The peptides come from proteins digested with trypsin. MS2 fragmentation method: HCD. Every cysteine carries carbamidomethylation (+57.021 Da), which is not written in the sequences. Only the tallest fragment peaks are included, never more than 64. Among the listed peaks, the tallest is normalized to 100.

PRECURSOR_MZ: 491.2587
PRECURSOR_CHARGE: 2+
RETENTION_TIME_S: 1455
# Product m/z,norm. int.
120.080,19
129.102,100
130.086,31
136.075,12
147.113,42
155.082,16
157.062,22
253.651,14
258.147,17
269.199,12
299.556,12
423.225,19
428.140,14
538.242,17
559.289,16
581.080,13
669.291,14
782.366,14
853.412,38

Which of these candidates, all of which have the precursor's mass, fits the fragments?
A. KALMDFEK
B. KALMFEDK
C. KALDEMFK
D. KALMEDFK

The peptide is KALMDFEK (A). In terms of matched b and y ions, the counts are 7 for A, 5 for B, 4 for C and 5 for D.

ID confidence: very strong
Marked peaks: 147.113 [y1], 423.225 [y3], 538.242 [y4], 669.291 [y5], 782.366 [y6], 853.412 [y7], 559.289 [b5], 129.102 [y1-H2O], 130.086 [y1-NH3], 258.147 [y2-H2O], 120.080 [imm. F]